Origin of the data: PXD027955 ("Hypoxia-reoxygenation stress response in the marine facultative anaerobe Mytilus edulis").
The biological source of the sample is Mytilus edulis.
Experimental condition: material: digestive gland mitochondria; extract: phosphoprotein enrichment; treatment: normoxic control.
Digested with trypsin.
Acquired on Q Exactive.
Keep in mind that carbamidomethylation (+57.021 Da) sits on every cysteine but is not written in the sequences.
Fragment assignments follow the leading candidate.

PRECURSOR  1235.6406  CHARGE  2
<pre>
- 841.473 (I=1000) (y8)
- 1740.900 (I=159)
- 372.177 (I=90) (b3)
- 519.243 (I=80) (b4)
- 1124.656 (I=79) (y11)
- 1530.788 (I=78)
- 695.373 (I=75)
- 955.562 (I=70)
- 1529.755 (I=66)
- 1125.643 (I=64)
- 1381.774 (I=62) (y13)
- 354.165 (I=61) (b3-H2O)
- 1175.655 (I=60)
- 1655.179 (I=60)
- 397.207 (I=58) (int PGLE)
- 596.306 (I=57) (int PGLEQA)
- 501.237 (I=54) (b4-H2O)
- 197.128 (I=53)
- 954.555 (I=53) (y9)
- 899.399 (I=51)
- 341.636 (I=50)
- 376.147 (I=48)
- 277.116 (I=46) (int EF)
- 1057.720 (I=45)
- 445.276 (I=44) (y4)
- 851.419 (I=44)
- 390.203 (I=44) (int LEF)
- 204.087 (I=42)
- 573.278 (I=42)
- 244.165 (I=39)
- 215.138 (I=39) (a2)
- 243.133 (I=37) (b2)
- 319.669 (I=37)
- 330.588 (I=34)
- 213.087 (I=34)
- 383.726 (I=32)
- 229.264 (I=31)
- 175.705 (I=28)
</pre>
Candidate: ELEFIVGEGDEQGIIPGLEQAVK
Match probability: 90%
Chemical formula: C110H176N26O38 | Monoisotopic mass: 2469.2639 Da | Mass error: +1.1 ppm | Bond coverage: 8 of 22 | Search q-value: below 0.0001 | Organism: Mytilus edulis | Neutral mass: 2469.267 Da | Order taken from the database: E1-L2, I5-D10, E11-Q12, G13-I14, P16-E19, Q20-K23